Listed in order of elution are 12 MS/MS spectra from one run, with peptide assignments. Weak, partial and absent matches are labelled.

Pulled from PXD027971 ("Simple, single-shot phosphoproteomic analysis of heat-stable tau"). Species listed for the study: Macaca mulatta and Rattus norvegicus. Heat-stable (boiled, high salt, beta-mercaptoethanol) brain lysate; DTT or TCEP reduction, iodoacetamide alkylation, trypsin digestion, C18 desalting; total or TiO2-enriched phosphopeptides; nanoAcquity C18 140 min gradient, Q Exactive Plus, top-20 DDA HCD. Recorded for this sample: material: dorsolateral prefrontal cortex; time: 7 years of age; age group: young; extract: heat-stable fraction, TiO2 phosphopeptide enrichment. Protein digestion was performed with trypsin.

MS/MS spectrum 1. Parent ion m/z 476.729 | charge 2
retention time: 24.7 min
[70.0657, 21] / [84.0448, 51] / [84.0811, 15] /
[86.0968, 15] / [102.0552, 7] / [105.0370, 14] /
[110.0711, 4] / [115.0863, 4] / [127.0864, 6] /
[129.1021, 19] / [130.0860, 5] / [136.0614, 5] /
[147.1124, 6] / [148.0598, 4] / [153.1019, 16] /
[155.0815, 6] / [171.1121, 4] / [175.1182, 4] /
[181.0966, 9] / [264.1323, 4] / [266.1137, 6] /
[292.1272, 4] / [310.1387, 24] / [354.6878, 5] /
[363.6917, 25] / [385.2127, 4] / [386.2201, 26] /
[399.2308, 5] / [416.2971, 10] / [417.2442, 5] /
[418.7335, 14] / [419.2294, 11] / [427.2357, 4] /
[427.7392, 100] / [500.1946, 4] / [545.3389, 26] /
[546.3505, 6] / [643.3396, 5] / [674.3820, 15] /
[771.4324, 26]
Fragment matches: y1 = 147.1124; y3 = 416.2971; y4 = 545.3389; y5 = 674.3820; y6 = 771.4324; y6 2+ = 386.2201; y1-H2O = 129.1021; y1-NH3 = 130.0860; b2-H3PO4 = 181.0966; b3-H3PO4 = 310.1387; b6-H3PO4 2+ = 354.6878; precursor-H3PO4 2+ = 427.7392; internal EIR = 399.2308; immonium P = 70.0657; immonium E-H2O = 84.0448; immonium K-NH3 = 84.0811; immonium L/I = 86.0968; immonium E = 102.0552
What it could be:
1. T(ph)PEEIRK	95%
PTMs: phosphorylation on T1; Elemental formula: C37H66N11O16P; Calculated monoisotopic mass: 951.4427 Da

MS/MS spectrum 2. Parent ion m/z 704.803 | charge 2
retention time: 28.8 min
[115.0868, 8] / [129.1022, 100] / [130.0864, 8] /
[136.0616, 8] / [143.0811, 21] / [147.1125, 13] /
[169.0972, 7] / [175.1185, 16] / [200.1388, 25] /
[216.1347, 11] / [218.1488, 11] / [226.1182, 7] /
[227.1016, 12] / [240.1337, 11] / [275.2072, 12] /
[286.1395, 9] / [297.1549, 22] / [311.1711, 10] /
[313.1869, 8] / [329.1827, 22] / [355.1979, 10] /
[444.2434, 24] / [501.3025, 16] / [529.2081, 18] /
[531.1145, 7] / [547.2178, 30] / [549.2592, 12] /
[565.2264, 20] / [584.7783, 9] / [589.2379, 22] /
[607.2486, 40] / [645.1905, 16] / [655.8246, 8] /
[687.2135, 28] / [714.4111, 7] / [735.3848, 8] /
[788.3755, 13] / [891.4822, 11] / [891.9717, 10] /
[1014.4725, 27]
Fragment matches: -
What it could be: no confident match

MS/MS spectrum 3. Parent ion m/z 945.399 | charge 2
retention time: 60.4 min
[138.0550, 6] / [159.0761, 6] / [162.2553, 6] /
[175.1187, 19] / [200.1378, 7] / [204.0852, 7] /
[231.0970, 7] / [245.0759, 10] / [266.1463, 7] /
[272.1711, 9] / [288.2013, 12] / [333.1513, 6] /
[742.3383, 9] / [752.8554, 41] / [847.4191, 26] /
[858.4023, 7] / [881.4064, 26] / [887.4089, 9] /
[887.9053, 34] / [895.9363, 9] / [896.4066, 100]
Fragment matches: -
What it could be: unidentified

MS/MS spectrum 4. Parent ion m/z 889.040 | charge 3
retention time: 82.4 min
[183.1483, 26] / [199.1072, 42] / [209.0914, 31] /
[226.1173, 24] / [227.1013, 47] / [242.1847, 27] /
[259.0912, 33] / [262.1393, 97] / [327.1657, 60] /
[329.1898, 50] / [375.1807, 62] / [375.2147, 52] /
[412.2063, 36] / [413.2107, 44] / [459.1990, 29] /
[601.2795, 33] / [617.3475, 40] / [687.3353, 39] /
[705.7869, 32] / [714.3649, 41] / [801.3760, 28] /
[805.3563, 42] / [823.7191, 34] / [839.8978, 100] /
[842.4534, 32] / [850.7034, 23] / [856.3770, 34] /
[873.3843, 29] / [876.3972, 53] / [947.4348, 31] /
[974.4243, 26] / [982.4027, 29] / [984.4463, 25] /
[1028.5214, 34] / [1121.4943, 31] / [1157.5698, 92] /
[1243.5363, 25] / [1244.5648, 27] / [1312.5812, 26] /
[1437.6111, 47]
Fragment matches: y2 = 262.1393; y5 = 617.3475; b5 = 601.2795; b6 = 714.3649; b7 = 842.4534; b9 = 1028.5214; b10 = 1157.5698; y12-H3PO4 2+ = 705.7869; precursor-H3PO4 3+ = 856.3770
What it could be:
1. KVEEDLKADEPSS(ph)EES(ph)DLEIDK	35%
2. KVEEDLKADEPS(ph)SEES(ph)DLEIDK	30%
3. KVEEDLKADEPS(ph)S(ph)EESDLEIDK	25%
Localization is not certain.

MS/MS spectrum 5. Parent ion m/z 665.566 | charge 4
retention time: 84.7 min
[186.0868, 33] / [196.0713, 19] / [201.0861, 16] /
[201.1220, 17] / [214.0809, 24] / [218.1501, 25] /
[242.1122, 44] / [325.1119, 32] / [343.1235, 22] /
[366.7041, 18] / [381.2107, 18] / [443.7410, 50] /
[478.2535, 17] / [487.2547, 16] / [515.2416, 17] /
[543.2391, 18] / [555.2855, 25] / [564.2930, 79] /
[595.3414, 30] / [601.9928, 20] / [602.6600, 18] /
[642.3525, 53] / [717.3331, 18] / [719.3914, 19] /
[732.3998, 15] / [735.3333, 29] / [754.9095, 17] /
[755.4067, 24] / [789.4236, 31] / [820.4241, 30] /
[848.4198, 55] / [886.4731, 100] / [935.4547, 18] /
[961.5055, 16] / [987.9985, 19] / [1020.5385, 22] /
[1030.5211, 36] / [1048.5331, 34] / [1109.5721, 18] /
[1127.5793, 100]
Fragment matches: y2 = 218.1501; y3 = 381.2107; y5 = 595.3414; y6 = 732.3998; y6 2+ = 366.7041; y7 = 789.4236; y8 = 886.4731; y8 2+ = 443.7410; y9 2+ = 487.2547; y10 = 1030.5211; y11 = 1127.5793; y11 2+ = 564.2930; y19 2+ = 987.9985; y2-NH3 = 201.1220; y9-H2O 2+ = 478.2535; y11-H2O = 1109.5721; y11-H2O 2+ = 555.2855; internal PGS = 242.1122
What it could be:
1. TS(ph)SESIYSRPGSSIPGSPGHTIYAK	30%
2. TSS(ph)ESIYSRPGSSIPGSPGHTIYAK	25%
3. TSSES(ph)IYSRPGSSIPGSPGHTIYAK	20%
4. T(ph)SSESIYSRPGSSIPGSPGHTIYAK	10%
Localization is not certain.

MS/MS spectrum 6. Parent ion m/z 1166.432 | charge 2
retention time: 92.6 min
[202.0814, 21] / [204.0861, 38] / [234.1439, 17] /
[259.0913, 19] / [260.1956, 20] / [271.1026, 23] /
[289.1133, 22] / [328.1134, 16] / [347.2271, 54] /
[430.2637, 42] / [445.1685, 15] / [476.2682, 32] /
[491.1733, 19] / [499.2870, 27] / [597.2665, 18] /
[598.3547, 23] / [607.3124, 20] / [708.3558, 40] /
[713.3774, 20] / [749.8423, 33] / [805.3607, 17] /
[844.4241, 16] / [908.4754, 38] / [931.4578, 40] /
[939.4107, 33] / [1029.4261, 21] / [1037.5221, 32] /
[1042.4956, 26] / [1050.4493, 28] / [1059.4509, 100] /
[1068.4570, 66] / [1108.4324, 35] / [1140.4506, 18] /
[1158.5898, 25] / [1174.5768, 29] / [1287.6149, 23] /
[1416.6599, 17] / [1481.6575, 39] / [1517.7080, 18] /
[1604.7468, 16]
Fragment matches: y2 = 260.1956; y3 = 347.2271; y4 = 476.2682; y5 = 607.3124; y6 = 708.3558; y8 = 908.4754; y9 = 1037.5221; y10 = 1174.5768; b2 = 259.0913; b3-H2O = 328.1134; b4-H2O = 491.1733
What it could be:
1. EESYES(ph)S(ph)GEHESLTMESLK	45%
2. EES(ph)YES(ph)SGEHESLTMESLK	35%
3. EES(ph)YESS(ph)GEHESLTMESLK	15%
Localization is not certain.

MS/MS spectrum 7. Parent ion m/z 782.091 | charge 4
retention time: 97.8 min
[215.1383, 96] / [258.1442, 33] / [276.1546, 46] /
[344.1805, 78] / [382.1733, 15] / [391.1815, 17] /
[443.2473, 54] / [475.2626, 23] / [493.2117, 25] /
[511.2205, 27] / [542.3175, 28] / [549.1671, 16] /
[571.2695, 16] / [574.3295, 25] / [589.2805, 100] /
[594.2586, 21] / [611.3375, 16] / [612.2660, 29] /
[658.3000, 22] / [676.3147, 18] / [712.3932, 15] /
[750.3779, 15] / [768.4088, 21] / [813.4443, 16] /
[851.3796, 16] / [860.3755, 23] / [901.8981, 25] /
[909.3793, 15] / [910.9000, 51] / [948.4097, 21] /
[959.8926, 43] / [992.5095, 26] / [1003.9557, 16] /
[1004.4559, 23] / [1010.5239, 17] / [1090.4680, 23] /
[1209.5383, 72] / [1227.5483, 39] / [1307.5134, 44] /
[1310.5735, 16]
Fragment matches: y2 = 276.1546; y3 = 391.1815; y5 = 589.2805; y10 = 1307.5134; y17 2+ = 959.8926; b2 = 215.1383; b3 = 344.1805; b4 = 443.2473; b5 = 542.3175; y2-H2O = 258.1442; y5-H2O = 571.2695; y6-H3PO4 = 658.3000; y10-H3PO4 = 1209.5383; y16-H3PO4 2+ = 860.3755; y17-H3PO4 2+ = 910.9000; y19-H3PO4 2+ = 1003.9557; b6-H3PO4 = 611.3375; b10-H2O = 1090.4680; y19-H3PO4 2+ isotope = 1004.4559
What it could be:
1. TLEVVS(ph)PSQSVTGSAGHTPYYQS(ph)PTDEK	80%
2. TLEVVSPS(ph)QSVTGSAGHTPYYQS(ph)PTDEK	10%
Localization is not certain.

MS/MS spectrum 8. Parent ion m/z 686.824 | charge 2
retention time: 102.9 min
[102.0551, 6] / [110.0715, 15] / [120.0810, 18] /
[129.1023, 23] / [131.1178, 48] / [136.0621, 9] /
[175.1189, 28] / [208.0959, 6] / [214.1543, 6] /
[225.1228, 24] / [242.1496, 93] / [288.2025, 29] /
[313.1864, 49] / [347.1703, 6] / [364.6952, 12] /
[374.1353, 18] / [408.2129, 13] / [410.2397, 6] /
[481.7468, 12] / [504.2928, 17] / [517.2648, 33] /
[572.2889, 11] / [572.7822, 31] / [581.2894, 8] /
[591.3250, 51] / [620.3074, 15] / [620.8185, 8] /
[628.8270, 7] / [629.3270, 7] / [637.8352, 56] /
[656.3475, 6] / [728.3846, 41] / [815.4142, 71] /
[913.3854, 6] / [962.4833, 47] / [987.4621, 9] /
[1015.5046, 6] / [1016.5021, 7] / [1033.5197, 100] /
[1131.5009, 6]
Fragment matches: y1 = 175.1189; y2 = 288.2025; y7 = 913.3854; y9 = 1131.5009; b2 = 242.1496; b3 = 313.1864; y4-H3PO4 = 504.2928; y5-H3PO4 = 591.3250; y6-H3PO4 = 728.3846; y6-H3PO4 2+ = 364.6952; y7-H3PO4 = 815.4142; y7-H3PO4 2+ = 408.2129; y8-H3PO4 = 962.4833; y8-H3PO4 2+ = 481.7468; y9-H3PO4 = 1033.5197; y9-H3PO4 2+ = 517.2648; y10-H3PO4 2+ = 581.2894; b2-NH3 = 225.1228; b9-H3PO4 = 987.4621; a2 = 214.1543; precursor-H3PO4 2+ = 637.8352; internal QAF = 347.1703; immonium H = 110.0715; immonium F = 120.0810
What it could be:
1. LQAFSHSFS(ph)IR	85%
2. LQAFSHS(ph)FSIR	10%
Localization is not certain.
PTMs: phosphorylation on S9; Elemental formula: C59H90N17O19P; Calculated monoisotopic mass: 1371.6337 Da

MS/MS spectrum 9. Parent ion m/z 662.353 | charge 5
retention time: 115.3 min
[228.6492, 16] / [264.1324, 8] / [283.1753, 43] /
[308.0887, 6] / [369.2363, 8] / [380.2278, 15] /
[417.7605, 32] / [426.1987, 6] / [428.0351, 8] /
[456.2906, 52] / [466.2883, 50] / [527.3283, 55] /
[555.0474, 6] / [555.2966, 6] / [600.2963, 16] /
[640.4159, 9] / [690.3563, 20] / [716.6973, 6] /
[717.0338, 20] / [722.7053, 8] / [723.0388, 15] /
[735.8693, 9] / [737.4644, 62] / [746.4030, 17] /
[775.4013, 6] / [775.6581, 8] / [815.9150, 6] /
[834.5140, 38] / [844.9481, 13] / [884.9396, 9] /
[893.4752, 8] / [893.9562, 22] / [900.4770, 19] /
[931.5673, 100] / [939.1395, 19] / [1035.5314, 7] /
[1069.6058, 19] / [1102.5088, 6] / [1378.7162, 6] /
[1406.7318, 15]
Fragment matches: y4 = 456.2906; y4 2+ = 228.6492; y5 = 527.3283; y6 = 640.4159; y7 = 737.4644; y7 2+ = 369.2363; y8 = 834.5140; y8 2+ = 417.7605; y9 = 931.5673; y9 2+ = 466.2883; y27 3+ = 939.1395; b17 2+ = 844.9481; b18 2+ = 893.4752; internal PGK = 283.1753; internal PPGK = 380.2278; internal PGVGD = 426.1987
What it could be:
1. LPPGKPGVGDVSRPFSPPIHSSS(ph)PPPIAPLAR	40%
2. LPPGKPGVGDVSRPFSPPIHS(ph)SSPPPIAPLAR	25%
3. LPPGKPGVGDVSRPFS(ph)PPIHSSSPPPIAPLAR	10%
4. LPPGKPGVGDVSRPFSPPIHSS(ph)SPPPIAPLAR	10%
Localization is not certain.

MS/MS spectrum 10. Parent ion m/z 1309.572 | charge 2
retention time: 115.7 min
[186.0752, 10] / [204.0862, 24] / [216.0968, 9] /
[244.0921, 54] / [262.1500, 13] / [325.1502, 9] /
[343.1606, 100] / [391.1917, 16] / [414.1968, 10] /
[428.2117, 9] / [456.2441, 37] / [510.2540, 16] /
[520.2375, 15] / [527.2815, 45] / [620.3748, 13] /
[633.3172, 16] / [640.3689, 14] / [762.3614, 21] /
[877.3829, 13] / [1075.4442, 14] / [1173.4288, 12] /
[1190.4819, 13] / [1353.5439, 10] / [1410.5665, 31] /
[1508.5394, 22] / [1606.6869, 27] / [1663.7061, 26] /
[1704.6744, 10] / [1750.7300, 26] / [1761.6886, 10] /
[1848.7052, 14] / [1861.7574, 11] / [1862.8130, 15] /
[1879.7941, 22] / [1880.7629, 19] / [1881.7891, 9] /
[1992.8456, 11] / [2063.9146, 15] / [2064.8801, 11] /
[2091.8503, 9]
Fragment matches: -
What it could be: no confident match

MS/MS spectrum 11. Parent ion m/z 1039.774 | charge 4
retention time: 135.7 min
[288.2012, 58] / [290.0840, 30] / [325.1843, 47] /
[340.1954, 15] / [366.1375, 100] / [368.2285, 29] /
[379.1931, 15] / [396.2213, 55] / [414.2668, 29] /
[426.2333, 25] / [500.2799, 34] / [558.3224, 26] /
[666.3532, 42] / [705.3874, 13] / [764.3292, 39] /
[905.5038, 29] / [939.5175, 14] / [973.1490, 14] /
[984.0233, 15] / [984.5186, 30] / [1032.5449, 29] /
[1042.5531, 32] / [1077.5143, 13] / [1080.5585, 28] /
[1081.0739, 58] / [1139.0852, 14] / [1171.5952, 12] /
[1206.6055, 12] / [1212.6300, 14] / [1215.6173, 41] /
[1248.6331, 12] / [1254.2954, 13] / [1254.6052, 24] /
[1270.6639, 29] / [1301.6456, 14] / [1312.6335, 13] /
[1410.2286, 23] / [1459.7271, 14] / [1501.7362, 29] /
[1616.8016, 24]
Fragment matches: -
What it could be: none found

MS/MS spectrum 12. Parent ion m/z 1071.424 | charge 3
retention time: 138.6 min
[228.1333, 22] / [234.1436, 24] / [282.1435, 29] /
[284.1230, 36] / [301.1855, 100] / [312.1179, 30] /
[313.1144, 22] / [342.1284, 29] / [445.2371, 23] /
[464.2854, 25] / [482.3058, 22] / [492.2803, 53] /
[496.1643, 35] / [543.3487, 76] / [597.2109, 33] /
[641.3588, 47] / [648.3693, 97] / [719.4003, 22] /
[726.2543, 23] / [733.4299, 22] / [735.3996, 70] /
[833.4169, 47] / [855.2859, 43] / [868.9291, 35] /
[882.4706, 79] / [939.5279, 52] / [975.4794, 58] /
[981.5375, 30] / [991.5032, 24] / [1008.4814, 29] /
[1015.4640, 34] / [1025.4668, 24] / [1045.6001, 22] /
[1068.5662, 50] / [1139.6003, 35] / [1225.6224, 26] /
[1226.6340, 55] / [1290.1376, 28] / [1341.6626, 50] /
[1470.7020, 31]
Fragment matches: y3 = 301.1855; y5 = 445.2371; y7 = 641.3588; y11 = 975.4794; y13 = 1225.6224; y17 2+ = 833.4169; y18 2+ = 868.9291; b3-H3PO4 = 312.1179; internal LGG = 228.1333; internal DAP = 284.1230; internal PED = 342.1284
What it could be:
1. (ac)-AS(ph)ES(ph)DTEEFYDAPEDVHLGGGYPVGSPGK	30%
2. (ac)-AS(ph)ESDT(ph)EEFYDAPEDVHLGGGYPVGSPGK	20%
3. (ac)-ASES(ph)DT(ph)EEFYDAPEDVHLGGGYPVGSPGK	20%
4. (ac)-AS(ph)ESDTEEFY(ph)DAPEDVHLGGGYPVGSPGK	10%
Localization is not certain.